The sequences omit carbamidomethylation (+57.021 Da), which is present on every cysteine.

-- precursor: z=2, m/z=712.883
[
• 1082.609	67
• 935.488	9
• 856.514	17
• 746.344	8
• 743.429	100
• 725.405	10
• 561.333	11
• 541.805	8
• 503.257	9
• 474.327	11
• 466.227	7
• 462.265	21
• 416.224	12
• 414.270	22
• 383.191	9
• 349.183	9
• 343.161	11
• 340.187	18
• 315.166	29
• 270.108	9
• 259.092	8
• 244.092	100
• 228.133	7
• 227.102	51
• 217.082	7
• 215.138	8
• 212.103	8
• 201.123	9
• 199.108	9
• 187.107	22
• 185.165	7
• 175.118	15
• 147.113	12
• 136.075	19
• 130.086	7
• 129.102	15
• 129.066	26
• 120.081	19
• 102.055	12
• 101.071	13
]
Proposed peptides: {"GADVPEIPGDLTLK": "confident"}
Chemical formula: C63H105N15O22
Calculated monoisotopic mass: 1423.7559 Da
Intensity explained: 69%
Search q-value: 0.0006
Source protein: Rho GTPase-activating protein 32 (ARHGAP32, A7KAX9)
Position in protein: 78-91
Species: Homo sapiens
Order taken from the database: G1-A2, P5-E6, P8-D10, L11-L13
Peak identities:
y7 743.43
b3 244.09
y10 1082.61
internal PE 227.10
a4 315.17
b2 129.07
internal PEI 340.19
y8 856.51
y1-H2O 129.10
a2 101.07
y1 147.11
Imm-E 102.06
b4 343.16
y4 474.33
internal PGD 270.11
internal PE-CO 199.11
internal ADVP 383.19
y10++ 541.81
internal LT 215.14
y1-NH3 130.09

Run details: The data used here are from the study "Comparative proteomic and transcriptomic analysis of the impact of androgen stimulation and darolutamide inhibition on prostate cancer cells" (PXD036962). Species: Homo sapiens. Enzyme: trypsin. Run on Q Exactive Plus, fragmented with HCD.